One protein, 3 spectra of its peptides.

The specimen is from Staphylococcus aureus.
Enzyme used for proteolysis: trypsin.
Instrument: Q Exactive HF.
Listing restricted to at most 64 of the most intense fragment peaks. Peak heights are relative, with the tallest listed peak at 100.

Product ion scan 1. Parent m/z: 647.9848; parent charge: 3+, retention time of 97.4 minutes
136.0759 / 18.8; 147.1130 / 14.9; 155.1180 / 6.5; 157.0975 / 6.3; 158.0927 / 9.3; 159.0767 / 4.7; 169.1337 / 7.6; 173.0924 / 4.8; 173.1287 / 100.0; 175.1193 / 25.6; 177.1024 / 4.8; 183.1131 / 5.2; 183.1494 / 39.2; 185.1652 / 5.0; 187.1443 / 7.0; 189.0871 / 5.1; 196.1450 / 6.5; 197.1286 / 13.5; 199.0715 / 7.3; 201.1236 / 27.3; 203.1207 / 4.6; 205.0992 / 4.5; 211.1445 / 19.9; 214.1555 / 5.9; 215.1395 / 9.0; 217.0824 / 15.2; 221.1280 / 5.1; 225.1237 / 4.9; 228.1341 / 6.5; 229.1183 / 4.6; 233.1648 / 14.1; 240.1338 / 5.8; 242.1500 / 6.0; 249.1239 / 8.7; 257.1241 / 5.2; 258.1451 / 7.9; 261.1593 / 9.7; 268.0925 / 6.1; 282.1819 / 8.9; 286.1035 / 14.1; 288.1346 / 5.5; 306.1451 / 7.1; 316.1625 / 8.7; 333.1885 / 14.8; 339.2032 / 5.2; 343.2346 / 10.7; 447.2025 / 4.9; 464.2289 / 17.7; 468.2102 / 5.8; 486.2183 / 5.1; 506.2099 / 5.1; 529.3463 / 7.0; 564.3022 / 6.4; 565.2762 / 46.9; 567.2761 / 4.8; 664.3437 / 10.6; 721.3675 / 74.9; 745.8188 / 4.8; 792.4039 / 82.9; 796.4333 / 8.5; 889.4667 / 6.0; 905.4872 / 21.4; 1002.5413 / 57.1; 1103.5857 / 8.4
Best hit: SIDTSMGFTPLAGVTMGTR
Chance of being right: 99%
Peak assignments:
173.1287  a2+
792.4039  y8+
721.3675  y7+
1002.5413  y10+
565.2762  y5+
183.1494  PL-CO internal
201.1236  b2+
175.1193  y1+
905.4872  y9+
211.1445  PL internal
464.2289  y4+
217.0824  DT internal
333.1885  y3+
664.3437  y6+
158.0927  y1-NH3+
282.1819  PLA internal
249.1239  FT internal
316.1625  y3-NH3+
1103.5857  y11+
258.1451  GVT internal
199.0715  DT-H2O internal
306.1451  GFT internal
228.1341  AGV internal
157.0975  GV internal
242.1500  LAG internal
240.1338  GVT-H2O internal
288.1346  GFT-H2O internal
339.2032  PLAG internal
183.1131  b2-H2O+
486.2183  b5-H2O+
189.0871  TS internal
221.1280  FT-CO internal
447.2025  y4-NH3+
177.1024  GF-CO internal
159.0767  GT internal
229.1183  ID internal
205.0992  GF internal

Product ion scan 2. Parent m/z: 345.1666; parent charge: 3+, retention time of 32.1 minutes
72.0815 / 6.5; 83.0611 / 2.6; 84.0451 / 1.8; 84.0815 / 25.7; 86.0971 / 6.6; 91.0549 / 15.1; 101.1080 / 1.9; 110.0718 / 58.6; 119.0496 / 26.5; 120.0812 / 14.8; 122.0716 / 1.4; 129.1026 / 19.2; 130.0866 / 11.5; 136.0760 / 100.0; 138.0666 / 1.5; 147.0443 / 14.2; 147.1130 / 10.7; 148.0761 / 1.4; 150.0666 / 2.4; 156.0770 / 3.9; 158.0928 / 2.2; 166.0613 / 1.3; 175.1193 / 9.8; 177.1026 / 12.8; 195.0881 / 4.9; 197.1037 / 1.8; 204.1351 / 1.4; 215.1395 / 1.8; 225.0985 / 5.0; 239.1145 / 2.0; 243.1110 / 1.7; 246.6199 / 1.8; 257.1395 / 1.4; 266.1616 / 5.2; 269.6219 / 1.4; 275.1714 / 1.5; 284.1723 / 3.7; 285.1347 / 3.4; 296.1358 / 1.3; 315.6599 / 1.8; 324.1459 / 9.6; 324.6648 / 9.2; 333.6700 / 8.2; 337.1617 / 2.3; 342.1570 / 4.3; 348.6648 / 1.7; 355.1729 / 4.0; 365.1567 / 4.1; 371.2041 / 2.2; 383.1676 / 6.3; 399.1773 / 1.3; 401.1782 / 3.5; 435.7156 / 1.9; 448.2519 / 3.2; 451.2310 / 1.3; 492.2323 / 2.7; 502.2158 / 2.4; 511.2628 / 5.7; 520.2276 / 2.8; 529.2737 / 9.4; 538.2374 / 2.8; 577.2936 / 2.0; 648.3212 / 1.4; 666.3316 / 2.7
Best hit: YGFHGTSHK
Chance of being right: 99%
Peak assignments:
136.0760  Imm-Y
110.0718  Imm-H
84.0815  Imm-K-NH3
129.1026  y1-H2O+
120.0812  Imm-F
177.1026  y3-H2O++
130.0866  y1-NH3+
147.1130  y1+
529.2737  y5+
324.6648  y6-H2O++
333.6700  y6++
383.1676  HGTS internal
511.2628  y5-H2O+
266.1616  y2-H2O+
225.0985  SH internal
195.0881  HG internal
342.1570  GFH internal
284.1723  y2+
285.1347  FH internal
666.3316  y6+
371.2041  y3+
101.1080  Imm-K
435.7156  y8++
197.1037  SH-CO internal
648.3212  y6-H2O+
257.1395  FH-CO internal
399.1773  GFHG internal
296.1358  HGT internal

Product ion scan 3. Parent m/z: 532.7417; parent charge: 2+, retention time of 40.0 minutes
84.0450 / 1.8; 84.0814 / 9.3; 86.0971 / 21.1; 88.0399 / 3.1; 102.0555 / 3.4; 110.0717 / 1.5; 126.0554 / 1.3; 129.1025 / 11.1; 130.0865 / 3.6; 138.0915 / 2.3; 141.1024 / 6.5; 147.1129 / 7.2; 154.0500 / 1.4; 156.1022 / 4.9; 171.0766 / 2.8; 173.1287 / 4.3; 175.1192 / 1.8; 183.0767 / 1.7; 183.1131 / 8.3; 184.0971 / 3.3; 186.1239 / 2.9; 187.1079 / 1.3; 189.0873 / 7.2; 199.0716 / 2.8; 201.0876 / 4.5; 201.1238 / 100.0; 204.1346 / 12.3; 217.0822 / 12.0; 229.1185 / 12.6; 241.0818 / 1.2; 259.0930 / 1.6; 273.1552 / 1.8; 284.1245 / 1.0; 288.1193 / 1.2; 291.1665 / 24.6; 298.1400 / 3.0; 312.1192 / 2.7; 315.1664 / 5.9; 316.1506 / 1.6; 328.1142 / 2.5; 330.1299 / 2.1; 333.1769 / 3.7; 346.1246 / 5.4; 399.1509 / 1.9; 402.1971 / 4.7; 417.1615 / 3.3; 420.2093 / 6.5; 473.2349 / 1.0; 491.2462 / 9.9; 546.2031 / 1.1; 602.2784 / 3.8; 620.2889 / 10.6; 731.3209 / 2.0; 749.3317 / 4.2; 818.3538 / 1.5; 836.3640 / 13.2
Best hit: DLSEEAESGK
Chance of being right: 99%
Peak assignments:
201.1238  a2+
291.1665  y3+
86.0971  Imm-L/I
836.3640  y8+
229.1185  b2+
204.1346  y2+
217.0822  SE internal
129.1025  y1-H2O+
620.2889  y6+
491.2462  y5+
84.0814  Imm-K-NH3
189.0873  SE-CO internal
147.1129  y1+
420.2093  y4+
346.1246  SEE internal
402.1971  y4-H2O+
201.0876  EA internal
749.3317  y7+
602.2784  y6-H2O+
130.0865  y1-NH3+
102.0555  Imm-E
417.1615  SEEA internal
88.0399  a1+
298.1400  b3-H2O+
186.1239  y2-H2O+
199.0716  SE-H2O internal
312.1192  EEA-H2O internal
328.1142  SEE-H2O internal
330.1299  EEA internal
731.3209  y7-H2O+
84.0450  Imm-E-H2O
273.1552  y3-H2O+
183.0767  EA-H2O internal
259.0930  EE internal
316.1506  b3+
818.3538  y8-H2O+
187.1079  y2-NH3+
241.0818  EE-H2O internal
288.1193  AES internal
473.2349  y5-H2O+

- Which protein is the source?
  Acetate kinase (ackA, Q931P6).

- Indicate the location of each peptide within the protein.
  YGFHGTSHK (176-184), SIDTSMGFTPLAGVTMGTR (222-240), DLSEEAESGK (285-294).

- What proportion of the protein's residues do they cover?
  Coverage = 38/400 residues = 10%.